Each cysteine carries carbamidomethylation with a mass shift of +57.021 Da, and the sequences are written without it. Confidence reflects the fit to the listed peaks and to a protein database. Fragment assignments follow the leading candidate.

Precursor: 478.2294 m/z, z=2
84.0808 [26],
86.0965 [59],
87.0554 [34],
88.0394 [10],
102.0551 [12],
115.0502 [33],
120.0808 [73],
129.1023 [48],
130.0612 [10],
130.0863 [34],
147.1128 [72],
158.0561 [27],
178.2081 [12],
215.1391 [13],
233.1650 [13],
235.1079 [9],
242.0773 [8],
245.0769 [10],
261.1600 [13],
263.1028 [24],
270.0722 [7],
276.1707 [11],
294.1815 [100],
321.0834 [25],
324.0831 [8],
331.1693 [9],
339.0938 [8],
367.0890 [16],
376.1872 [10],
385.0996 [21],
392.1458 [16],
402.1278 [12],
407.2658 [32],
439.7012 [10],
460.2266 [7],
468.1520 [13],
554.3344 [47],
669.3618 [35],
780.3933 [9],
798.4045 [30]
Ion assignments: 294.18 y2 | 120.08 imm. F | 147.11 y1 | 86.10 imm. L/I | 129.10 y1-18 | 554.33 y4 | 669.36 y5 | 130.09 y1-17 | 407.27 y3 | 798.40 y6 | 84.08 imm. K-17 | 263.10 internal DF | 392.15 internal EDF | 233.17 internal FL-28 | 261.16 internal FL | 102.06 imm. E | 276.17 y2-18 | 245.08 internal ED | 376.19 internal DFL | 88.04 imm. D | 780.39 y6-18 | 235.11 internal DF-28
Best hit: [+42.0106]-N[+0.9840]EDFLFK
Reliability: 45%
Could also be: [+42.0106]-NEDFLFK selected as M+1 (confidence 45%)
The 1 Da shift has two readings: isotope or deamidation.

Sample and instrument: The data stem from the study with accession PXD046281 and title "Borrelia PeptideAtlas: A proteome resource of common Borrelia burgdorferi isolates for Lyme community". Sample source (organism): Borreliella burgdorferi. Experimental condition: run type: fraction series; strain: B31-5A4; extract: total proteome, high pH reversed-phase fractionation; fraction: fraction 8.